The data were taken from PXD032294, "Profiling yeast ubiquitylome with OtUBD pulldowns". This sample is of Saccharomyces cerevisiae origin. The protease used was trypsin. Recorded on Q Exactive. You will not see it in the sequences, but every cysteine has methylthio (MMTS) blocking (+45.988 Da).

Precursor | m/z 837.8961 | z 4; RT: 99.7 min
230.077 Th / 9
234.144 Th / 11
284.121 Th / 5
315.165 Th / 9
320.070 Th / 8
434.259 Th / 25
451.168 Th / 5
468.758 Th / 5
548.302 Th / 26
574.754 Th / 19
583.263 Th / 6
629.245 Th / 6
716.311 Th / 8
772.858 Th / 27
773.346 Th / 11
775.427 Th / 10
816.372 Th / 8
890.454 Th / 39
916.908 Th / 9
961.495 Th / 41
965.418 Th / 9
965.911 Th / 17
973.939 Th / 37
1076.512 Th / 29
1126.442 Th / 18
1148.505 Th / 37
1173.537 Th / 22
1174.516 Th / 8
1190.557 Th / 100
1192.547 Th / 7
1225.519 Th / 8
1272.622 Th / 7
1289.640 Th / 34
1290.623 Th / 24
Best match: KADSESKSEADPEGLSNSNIVNDADNINSISK
Estimated confidence: firm
Monoisotopic mass: 3347.5601 Da | Precursor mass error: -1.4 ppm | Share of listed intensity explained: 80% | Bond coverage: 16 of 31 | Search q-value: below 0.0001 | Precursor neutral mass: 3347.555 Da | Order not shown by the fragments: K1-D3, S4-D11, P12-G14, N17-S18, N26-I27, S29-I30, S31-K32
Interpreted peaks: 230.077 = internal ND | 234.144 = y2 | 284.121 = internal ADP | 315.165 = b3 | 434.259 = y4 | 548.302 = y5 | 574.754 = b11++ | 716.311 = b14++ | 772.858 = b15++ | 775.427 = y7 | 816.372 = b16++ | 890.454 = y8 | 916.908 = b18++ | 961.495 = y9 | 965.418 = b19-NH3++ | 973.939 = b19++ | 1076.512 = y10 | 1148.505 = b11 | 1173.537 = y11-NH3 | 1190.557 = y11 | 1289.640 = y12